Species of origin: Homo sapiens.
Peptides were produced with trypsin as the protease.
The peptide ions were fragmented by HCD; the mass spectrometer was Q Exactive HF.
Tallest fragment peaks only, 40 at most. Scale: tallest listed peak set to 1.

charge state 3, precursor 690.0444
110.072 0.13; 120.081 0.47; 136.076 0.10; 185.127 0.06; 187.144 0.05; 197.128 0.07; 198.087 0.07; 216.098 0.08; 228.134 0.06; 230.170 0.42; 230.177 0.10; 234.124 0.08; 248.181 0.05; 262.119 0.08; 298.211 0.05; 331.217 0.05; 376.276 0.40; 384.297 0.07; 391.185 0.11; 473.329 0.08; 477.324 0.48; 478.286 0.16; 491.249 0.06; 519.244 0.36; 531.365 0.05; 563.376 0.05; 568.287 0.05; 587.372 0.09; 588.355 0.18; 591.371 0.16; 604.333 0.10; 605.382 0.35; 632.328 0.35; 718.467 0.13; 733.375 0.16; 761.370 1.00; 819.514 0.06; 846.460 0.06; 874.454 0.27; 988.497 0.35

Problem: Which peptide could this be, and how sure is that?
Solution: {"(+229.16)-C(+57.02)Q(+0.98)LEINFNTLQTK(+229.16)": "almost certain"}

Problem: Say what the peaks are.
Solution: b4 = 761.370, y2 = 477.324, immonium F = 120.081, intact tag = 230.170, y1 = 376.276, b2 = 519.244, y3 = 605.382, b3 = 632.328, b6 = 988.497, b5 = 874.454, y3-17 = 588.355, a4 = 733.375, y4 = 718.467, a3 = 604.333, y3-18 = 587.372, internal NF-28 = 234.124, internal NT = 216.098, internal NF = 262.119, internal NT-18 = 198.087, a2 = 491.249, internal IN = 228.134, y5 = 819.514, a5 = 846.460

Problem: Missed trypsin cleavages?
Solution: No, none.

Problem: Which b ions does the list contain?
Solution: b2, b3, b4, b5 and b6.

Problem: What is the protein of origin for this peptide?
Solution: Alpha-actinin-1 (ACTN1, P12814), residues 332 to 344; the same sequence is also encoded elsewhere (other genes: 3).